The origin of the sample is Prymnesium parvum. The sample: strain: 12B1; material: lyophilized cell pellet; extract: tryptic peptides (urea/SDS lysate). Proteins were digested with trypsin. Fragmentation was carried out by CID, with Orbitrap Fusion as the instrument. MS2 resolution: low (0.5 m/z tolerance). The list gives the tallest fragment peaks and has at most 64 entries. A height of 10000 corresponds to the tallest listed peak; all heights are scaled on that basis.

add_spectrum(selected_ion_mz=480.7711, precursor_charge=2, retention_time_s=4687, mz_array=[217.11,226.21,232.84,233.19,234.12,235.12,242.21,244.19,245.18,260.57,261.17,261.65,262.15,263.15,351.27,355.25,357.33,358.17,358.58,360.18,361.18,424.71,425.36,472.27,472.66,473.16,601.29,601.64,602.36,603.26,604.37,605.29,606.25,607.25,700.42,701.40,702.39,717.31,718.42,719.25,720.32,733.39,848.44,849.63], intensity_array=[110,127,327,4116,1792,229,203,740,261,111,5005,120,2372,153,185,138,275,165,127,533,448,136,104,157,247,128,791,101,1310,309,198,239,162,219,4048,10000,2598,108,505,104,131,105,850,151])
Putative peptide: LFVEDLPK
Confidence in the match: 0.99
PTMs: none
Calculated monoisotopic mass: 959.5328 Da
Error: -5.3 ppm
Intensity explained: 39%
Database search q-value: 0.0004
Protein: DUF6815 domain-containing protein (AB1Y20_023403, A0AB34JDR4)
Protein's organism: Prymnesium parvum
Precursor neutral mass: 959.528 Da
Peaks accounted for: {"244.19": "y2", "357.33": "y3", "601.29": "y5", "700.42": "y6", "261.17": "b2", "360.18": "b3", "233.19": "a2"}